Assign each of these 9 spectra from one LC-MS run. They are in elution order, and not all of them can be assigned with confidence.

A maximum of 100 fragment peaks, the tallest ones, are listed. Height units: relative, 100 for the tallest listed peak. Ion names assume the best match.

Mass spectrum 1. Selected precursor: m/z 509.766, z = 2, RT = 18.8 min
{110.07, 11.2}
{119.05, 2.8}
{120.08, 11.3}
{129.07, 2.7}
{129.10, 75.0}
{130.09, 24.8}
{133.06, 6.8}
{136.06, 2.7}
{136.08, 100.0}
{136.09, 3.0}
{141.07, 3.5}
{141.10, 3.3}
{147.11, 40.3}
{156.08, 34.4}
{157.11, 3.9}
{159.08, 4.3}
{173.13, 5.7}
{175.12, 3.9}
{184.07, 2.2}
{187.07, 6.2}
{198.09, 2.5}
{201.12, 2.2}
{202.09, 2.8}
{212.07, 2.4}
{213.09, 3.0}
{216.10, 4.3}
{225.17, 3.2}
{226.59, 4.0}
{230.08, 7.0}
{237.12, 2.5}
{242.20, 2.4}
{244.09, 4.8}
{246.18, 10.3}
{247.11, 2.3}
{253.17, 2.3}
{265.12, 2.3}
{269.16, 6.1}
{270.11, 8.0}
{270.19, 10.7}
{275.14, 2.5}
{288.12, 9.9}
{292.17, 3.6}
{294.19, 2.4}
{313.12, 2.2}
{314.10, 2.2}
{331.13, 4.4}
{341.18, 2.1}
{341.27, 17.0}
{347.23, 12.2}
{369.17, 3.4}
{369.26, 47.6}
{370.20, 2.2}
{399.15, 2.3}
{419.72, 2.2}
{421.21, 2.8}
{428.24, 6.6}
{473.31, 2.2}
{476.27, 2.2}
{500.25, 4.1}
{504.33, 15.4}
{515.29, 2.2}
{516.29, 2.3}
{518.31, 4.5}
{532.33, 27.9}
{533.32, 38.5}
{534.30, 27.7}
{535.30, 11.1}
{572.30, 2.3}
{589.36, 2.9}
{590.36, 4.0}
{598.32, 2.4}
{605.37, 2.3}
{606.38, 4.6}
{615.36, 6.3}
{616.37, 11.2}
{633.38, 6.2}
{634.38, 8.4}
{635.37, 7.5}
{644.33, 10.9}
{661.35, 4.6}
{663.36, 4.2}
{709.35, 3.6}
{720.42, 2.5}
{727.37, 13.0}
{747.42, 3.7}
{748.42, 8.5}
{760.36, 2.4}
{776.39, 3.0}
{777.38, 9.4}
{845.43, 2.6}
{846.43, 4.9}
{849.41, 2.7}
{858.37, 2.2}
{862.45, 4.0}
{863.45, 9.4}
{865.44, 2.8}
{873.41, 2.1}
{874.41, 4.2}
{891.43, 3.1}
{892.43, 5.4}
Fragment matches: [(156.08, "y1"), (269.16, "y2"), (598.32, "y5"), (727.37, "y6"), (428.24, "y7^2"), (292.17, "b2"), (421.21, "b3"), (863.45, "b7"), (709.35, "y6-H2O"), (419.72, "y7-NH3^2"), (275.14, "b2-NH3"), (845.43, "b7-H2O"), (846.43, "b7-NH3"), (110.07, "H immonium"), (136.08, "Y immonium")]
Best hit: YKESELIH (40%); alternatively other (60%)

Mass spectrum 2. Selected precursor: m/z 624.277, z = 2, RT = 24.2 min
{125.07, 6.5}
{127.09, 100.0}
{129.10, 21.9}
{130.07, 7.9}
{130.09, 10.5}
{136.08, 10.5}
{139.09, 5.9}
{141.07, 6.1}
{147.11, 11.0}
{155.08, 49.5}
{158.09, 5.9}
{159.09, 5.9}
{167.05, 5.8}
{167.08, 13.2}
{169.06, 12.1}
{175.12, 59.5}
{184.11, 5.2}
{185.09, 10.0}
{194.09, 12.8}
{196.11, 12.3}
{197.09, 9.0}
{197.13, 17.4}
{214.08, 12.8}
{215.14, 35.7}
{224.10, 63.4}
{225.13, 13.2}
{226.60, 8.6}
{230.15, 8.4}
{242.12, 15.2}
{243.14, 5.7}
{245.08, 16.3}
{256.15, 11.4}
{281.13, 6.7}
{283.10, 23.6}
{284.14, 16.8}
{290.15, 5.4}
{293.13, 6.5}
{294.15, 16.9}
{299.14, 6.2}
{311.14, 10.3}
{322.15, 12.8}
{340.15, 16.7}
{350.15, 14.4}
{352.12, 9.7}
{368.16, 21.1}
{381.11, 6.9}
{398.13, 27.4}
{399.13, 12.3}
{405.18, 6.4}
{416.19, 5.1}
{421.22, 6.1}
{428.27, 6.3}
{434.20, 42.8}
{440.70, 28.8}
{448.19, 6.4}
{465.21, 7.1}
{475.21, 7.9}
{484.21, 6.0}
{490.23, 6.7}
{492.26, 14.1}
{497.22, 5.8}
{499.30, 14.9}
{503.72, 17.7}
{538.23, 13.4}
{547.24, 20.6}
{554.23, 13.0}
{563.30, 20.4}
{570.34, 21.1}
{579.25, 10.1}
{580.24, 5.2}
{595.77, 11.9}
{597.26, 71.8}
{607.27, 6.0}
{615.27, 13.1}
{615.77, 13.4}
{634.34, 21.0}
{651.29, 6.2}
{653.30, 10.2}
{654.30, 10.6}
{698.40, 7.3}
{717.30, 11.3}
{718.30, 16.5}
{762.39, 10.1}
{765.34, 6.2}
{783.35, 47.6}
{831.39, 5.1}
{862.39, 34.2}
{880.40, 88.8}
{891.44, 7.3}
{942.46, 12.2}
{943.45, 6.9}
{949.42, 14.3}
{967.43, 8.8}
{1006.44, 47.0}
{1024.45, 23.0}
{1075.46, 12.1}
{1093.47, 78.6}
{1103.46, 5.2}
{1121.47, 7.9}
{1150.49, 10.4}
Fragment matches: [(175.12, "y1"), (290.15, "y2"), (434.20, "y4"), (597.26, "y5"), (783.35, "y6"), (880.40, "y7"), (440.70, "y7^2"), (949.42, "y8"), (475.21, "y8^2"), (1006.44, "y9"), (503.72, "y9^2"), (1093.47, "y10"), (547.24, "y10^2"), (595.77, "y11^2"), (155.08, "b2"), (242.12, "b3"), (299.14, "b4"), (368.16, "b5"), (465.21, "b6"), (651.29, "b7"), (158.09, "y1-NH3"), (416.19, "y4-H2O"), (579.25, "y5-H2O"), (580.24, "y5-NH3"), (765.34, "y6-H2O"), (862.39, "y7-H2O"), (1075.46, "y10-H2O"), (538.23, "y10-H2O^2"), (224.10, "b3-H2O"), (281.13, "b4-H2O"), (350.15, "b5-H2O"), (127.09, "a2"), (615.27, "precursor-H2O^2"), (139.09, "internal S[Dehydrated]P-CO"), (167.08, "internal S[Dehydrated]P"), (185.09, "internal PS"), (214.08, "internal SGS[Dehydrated]"), (256.15, "internal PW-CO"), (284.14, "internal PW"), (311.14, "internal PSGS[Dehydrated]"), (136.08, "Y immonium"), (159.09, "W immonium"), (615.77, "precursor-H2O^2 isotope")]
Best hit: GPSGS[Dehydrated]PWYGSDR (90%)
Bonds covered: 10 of 11
Order not shown by the fragments: G9-S10

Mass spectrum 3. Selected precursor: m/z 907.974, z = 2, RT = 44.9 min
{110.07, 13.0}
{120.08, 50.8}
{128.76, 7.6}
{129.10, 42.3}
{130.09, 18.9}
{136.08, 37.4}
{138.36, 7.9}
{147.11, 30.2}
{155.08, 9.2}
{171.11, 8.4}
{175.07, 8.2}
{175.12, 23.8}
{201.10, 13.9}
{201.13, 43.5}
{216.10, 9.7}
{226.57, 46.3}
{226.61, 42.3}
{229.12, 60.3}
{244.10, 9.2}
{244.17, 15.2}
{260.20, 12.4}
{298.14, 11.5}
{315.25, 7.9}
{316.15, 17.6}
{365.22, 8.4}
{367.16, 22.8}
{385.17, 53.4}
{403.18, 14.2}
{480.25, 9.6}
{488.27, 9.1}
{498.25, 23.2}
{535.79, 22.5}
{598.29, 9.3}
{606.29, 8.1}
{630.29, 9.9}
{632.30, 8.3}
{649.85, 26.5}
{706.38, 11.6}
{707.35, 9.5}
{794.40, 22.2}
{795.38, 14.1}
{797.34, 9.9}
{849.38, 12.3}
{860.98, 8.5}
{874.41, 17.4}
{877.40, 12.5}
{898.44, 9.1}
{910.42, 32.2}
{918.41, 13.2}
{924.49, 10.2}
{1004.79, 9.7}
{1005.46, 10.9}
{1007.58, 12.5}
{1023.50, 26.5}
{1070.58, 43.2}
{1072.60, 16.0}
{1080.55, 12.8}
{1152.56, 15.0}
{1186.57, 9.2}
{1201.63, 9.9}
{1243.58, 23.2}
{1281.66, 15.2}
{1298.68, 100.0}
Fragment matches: [(147.11, "y1"), (260.20, "y2"), (1070.58, "y9"), (535.79, "y9^2"), (1201.63, "y10"), (1298.68, "y11"), (649.85, "y11^2"), (706.38, "y12^2"), (229.12, "b2"), (316.15, "b3"), (403.18, "b4"), (129.10, "y1-H2O"), (130.09, "y1-NH3"), (1281.66, "y11-NH3"), (298.14, "b3-H2O"), (385.17, "b4-H2O"), (498.25, "b5-H2O"), (201.13, "a2"), (175.07, "internal SS"), (216.10, "internal NE-CO"), (244.10, "internal NE"), (598.29, "internal PNEEK")]
Best hit: DLSSLPMPNEEKVNLK isolated at M+1 (99%)
Bonds covered: 8 of 15
Order not shown by the fragments: D1-L2, P8-N14

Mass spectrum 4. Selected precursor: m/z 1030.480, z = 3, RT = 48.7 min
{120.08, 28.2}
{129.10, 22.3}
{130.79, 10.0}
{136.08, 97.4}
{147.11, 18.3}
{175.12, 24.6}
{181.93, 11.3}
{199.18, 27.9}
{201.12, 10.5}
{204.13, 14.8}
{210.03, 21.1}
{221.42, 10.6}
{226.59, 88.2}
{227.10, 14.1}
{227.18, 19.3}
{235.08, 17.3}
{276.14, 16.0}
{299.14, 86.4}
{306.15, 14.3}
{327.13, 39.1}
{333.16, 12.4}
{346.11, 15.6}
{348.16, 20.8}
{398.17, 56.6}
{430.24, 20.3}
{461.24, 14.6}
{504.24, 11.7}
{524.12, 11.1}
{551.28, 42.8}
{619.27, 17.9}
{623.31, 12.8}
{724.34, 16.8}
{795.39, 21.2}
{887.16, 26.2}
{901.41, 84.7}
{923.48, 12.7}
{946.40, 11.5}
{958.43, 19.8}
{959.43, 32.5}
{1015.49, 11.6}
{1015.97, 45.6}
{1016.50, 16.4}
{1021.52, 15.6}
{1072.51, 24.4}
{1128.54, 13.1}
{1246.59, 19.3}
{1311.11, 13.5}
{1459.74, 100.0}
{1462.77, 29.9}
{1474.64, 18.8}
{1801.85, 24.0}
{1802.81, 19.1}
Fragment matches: [(147.11, "y1"), (204.13, "y2"), (551.28, "y5"), (1801.85, "y16"), (901.41, "y16^2"), (1128.54, "y20^2"), (327.13, "b2"), (398.17, "b3"), (129.10, "y1-H2O"), (299.14, "a2"), (306.15, "internal YAA"), (348.16, "internal SM[Oxidation]L"), (461.24, "internal SM[Oxidation]LI"), (136.08, "Y immonium")]
Best hit: YYAAESM[Oxidation]LILDPETGEYSEEKTPSYGK isolated at M+2 (90%)
Bonds covered: 7 of 26
Order not shown by the fragments: A4-M7, L8-D11, P12-T22, P23-Y25

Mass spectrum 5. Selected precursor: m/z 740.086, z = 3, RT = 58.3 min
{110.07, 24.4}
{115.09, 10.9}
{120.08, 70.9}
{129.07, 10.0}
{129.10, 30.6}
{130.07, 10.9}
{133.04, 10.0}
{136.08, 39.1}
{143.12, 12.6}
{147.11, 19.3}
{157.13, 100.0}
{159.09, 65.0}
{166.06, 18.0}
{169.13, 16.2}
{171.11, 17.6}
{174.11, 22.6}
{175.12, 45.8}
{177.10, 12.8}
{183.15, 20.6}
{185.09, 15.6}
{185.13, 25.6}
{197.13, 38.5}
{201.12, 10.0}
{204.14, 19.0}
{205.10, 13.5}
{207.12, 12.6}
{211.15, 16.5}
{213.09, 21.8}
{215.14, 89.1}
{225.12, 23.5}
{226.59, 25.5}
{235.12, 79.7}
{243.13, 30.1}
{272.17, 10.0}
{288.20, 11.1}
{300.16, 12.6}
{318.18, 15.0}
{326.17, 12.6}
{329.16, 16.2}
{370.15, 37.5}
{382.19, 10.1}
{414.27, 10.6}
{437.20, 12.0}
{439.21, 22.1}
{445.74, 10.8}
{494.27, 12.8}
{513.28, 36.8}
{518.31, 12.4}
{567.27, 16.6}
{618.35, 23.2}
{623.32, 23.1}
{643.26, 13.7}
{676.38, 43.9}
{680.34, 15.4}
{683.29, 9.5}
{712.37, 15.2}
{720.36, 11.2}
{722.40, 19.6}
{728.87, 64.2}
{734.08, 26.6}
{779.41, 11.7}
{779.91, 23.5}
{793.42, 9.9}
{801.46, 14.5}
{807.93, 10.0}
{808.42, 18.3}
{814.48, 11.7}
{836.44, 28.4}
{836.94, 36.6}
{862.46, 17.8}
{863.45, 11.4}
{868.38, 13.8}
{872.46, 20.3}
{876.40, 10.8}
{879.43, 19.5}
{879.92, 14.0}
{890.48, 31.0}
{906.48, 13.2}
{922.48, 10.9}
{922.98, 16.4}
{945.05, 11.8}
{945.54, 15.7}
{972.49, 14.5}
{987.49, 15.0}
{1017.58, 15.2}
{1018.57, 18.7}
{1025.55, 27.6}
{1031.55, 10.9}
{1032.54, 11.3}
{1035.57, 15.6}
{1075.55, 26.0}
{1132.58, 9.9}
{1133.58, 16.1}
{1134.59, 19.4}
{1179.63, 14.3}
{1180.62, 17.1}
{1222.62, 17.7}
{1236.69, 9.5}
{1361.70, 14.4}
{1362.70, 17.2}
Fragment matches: [(175.12, "y1"), (288.20, "y2"), (1035.57, "y9"), (945.05, "y16^2"), (329.16, "b3"), (801.46, "b7"), (734.08, "precursor-NH3^3"), (120.08, "F immonium"), (136.08, "Y immonium"), (945.54, "y16^2 isotope")]
Best hit: RGDVLFLPQRPYMVLGSLR isolated at M+1 (40%); alternatively other (60%)

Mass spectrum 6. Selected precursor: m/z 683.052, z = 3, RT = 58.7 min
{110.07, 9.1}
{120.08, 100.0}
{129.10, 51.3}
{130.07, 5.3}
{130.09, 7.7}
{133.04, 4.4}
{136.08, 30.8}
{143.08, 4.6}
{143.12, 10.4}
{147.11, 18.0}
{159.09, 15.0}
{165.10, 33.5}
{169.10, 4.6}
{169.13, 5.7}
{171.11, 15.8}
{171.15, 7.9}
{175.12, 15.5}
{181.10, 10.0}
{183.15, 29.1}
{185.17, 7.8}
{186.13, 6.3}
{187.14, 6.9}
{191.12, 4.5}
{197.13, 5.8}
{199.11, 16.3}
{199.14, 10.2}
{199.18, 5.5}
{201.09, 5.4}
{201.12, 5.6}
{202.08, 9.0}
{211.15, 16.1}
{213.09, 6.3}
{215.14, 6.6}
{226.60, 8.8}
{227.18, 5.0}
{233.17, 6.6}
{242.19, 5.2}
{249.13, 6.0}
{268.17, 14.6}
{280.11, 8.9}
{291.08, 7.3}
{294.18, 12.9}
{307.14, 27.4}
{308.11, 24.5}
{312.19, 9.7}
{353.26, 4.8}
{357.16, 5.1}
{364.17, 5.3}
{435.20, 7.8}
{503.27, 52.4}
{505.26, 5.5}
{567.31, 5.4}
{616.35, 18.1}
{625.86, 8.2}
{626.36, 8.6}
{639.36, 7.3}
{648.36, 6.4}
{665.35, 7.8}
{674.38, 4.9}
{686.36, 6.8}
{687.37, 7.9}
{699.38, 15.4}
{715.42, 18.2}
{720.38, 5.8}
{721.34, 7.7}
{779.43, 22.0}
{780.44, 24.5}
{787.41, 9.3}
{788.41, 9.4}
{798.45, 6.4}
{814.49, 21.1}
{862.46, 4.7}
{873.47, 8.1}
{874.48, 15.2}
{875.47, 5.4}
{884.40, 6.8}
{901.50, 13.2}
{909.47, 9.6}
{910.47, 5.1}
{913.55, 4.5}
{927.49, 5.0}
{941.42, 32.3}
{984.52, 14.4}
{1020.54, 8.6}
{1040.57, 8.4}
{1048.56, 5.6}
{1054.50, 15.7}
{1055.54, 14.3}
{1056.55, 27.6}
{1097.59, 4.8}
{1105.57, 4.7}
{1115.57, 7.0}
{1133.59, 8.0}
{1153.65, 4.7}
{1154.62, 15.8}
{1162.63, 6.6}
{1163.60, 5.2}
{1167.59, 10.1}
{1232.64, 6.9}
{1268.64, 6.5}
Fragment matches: [(147.11, "y1"), (307.14, "y2"), (503.27, "y4"), (616.35, "y5"), (715.42, "y6"), (814.49, "y7"), (913.55, "y8"), (242.19, "b2"), (674.38, "b6"), (874.48, "b8"), (1133.59, "b11"), (567.31, "b11^2"), (1232.64, "b12"), (129.10, "y1-H2O"), (130.09, "y1-NH3"), (186.13, "b3-H2O^2"), (927.49, "b9-H2O"), (1115.57, "b11-H2O"), (357.16, "internal PVC[Carbamidomethyl]"), (120.08, "F immonium"), (133.04, "C(cam) immonium")]
Best hit: LKFGEVAEATSVVVLPVC[Carbamidomethyl]K isolated at M+1 (99%)
Bonds covered: 10 of 18
Order not shown by the fragments: L1-K2, F3-V6, A7-E8, A9-S11, P16-V17

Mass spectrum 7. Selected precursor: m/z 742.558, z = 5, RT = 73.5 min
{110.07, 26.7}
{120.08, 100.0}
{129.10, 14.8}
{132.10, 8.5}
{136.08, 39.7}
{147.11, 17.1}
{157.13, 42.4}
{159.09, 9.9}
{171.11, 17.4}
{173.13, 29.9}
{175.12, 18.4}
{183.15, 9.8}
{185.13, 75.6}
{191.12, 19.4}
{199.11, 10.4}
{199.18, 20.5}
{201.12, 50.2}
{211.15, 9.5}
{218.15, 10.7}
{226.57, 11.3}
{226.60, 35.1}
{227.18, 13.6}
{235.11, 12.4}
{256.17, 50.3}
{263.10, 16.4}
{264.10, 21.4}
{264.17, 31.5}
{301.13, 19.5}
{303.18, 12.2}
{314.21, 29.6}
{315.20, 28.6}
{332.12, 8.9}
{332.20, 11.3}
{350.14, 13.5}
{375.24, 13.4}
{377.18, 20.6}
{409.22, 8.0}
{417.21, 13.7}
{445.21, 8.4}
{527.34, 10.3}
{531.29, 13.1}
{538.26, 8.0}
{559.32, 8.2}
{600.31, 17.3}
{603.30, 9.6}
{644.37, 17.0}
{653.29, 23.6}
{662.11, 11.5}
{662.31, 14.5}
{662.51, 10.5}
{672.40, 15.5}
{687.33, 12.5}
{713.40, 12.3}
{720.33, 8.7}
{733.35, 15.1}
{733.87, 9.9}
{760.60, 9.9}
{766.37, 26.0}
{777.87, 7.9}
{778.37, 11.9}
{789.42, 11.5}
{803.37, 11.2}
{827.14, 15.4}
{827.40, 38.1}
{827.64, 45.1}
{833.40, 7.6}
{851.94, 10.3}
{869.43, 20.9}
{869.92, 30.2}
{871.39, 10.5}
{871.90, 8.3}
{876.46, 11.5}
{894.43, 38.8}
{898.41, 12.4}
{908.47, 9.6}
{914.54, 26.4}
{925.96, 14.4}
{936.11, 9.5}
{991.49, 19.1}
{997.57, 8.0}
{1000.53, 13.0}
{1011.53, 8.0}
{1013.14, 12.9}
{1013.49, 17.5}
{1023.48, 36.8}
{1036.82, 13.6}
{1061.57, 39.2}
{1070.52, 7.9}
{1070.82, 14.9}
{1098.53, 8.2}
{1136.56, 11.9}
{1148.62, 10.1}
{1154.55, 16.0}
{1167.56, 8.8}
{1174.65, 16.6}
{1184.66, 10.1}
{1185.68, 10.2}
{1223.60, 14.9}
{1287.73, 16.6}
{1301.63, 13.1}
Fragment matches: [(175.12, "y1"), (527.34, "y4"), (264.17, "y4^2"), (687.33, "y11^2"), (1098.53, "y19^2"), (778.37, "y20^3"), (185.13, "b2"), (256.17, "b3"), (157.13, "a2"), (314.21, "internal SLI"), (417.21, "internal AFPT"), (110.07, "H immonium"), (120.08, "F immonium")]
Best hit: LAAFPTAC[Carbamidomethyl]ALEMVHAASLIHDDLPC[Carbamidomethyl]MDDDPVRR isolated at M+1 (60%); alternatively other (40%)

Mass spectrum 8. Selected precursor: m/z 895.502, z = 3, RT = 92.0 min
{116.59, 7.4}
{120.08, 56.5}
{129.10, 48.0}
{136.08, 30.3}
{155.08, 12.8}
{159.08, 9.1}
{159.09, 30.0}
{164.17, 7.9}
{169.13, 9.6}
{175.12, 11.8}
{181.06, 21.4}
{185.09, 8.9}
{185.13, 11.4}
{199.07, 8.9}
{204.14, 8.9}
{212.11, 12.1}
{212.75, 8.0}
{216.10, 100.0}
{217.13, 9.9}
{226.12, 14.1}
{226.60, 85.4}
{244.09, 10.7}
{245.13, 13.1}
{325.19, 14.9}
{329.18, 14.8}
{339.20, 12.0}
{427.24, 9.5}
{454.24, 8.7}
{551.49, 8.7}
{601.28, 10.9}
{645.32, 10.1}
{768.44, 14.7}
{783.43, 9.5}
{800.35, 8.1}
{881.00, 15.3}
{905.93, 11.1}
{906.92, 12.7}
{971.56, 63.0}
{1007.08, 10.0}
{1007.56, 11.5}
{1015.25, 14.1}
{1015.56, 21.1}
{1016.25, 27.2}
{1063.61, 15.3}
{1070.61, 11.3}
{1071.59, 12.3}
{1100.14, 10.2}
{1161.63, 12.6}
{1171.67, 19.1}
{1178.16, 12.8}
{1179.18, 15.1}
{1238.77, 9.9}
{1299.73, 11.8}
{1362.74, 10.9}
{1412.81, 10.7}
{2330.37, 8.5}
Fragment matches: [(204.14, "y2"), (971.56, "y9"), (1070.61, "y10"), (1171.67, "y11"), (1299.73, "y12"), (1412.81, "y13"), (1007.08, "y19^2"), (1063.61, "y20^2"), (1178.16, "y23^2"), (216.10, "b2"), (329.18, "b3"), (129.10, "y1-H2O"), (199.07, "b2-NH3")]
Best hit: SQLGTALTALDSLLQTVPSQVLDKGK isolated at M+1 (90%)
Bonds covered: 10 of 25
Order not shown by the fragments: S1-Q2, G4-A6, T8-L13, P18-K24, G25-K26

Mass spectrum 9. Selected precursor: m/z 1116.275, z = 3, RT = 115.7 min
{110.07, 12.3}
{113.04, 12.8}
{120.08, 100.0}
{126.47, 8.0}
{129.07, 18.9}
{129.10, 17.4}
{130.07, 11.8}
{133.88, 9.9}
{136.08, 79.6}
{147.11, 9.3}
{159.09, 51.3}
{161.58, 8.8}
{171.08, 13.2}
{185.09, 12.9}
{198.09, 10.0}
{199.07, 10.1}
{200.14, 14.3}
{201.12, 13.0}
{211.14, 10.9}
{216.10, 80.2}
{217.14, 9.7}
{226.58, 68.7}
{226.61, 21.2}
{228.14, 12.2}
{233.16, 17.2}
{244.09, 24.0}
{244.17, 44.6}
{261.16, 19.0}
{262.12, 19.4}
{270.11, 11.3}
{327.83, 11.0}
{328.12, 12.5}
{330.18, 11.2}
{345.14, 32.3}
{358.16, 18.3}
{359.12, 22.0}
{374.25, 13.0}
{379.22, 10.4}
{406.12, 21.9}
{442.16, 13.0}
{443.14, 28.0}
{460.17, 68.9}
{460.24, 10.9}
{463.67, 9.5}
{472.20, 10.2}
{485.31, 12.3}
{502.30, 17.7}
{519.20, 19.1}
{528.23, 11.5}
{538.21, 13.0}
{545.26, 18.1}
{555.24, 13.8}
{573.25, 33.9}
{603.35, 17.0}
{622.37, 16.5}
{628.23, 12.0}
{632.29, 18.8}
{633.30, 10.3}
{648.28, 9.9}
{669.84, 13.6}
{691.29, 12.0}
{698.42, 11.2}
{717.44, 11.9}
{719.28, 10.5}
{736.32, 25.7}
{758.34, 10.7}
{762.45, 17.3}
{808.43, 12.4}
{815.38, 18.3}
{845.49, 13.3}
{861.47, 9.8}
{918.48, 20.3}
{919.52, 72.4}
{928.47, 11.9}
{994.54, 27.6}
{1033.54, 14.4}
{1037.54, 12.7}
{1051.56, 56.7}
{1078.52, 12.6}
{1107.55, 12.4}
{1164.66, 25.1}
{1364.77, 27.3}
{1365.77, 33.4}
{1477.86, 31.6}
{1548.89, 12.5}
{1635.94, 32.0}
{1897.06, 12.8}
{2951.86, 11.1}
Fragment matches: [(147.11, "y1"), (244.17, "y2"), (485.31, "y4"), (622.37, "y5"), (994.54, "y8"), (1051.56, "y9"), (1164.66, "y10"), (1364.77, "y12"), (1477.86, "y13"), (1548.89, "y14"), (1635.94, "y15"), (216.10, "b2"), (345.14, "b3"), (460.17, "b4"), (573.25, "b5"), (736.32, "b6"), (1078.52, "b10"), (129.10, "y1-H2O"), (198.09, "b2-H2O"), (199.07, "b2-NH3"), (328.12, "b3-NH3"), (442.16, "b4-H2O"), (443.14, "b4-NH3"), (555.24, "b5-H2O"), (719.28, "b6-NH3"), (545.26, "a5"), (129.07, "internal GA"), (201.12, "internal LS"), (228.14, "internal IGG"), (233.16, "internal LF-CO"), (244.09, "internal NE"), (261.16, "internal LF"), (358.16, "internal EDL"), (359.12, "internal NED"), (110.07, "H immonium"), (120.08, "F immonium"), (136.08, "Y immonium"), (159.09, "W immonium"), (1365.77, "y12 isotope")]
Best hit: TNEDLYTGALFLLFLSALSLIGGW[Oxidation]LHLQPK (70%); alternatively other (30%)

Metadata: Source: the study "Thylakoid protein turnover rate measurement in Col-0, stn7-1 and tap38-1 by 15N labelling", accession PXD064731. The material is from Arabidopsis thaliana. The study asks how state transitions affect thylakoid protein turnover in Arabidopsis. In vivo 15N labelling was used to measure turnover rates in wild type Col-0 and in stn7-1 and tap38-1 knockout mutants, which are locked in State I and State II respectively. Only two wild-type runs, at labelling time points T0 and T1, are present here. Thylakoid proteins reduced (TCEP), alkylated (iodoacetamide), trypsin in-solution digest, C18 desalting; nano-LC (Ultimate 3000, PepMap C18) on Orbitrap Exploris 240 with a long acetonitrile gradient; 15N metabolic labelling for turnover. Peptides were generated by digestion with trypsin. Spectra were acquired by HCD fragmentation; the instrument was Orbitrap Exploris 240.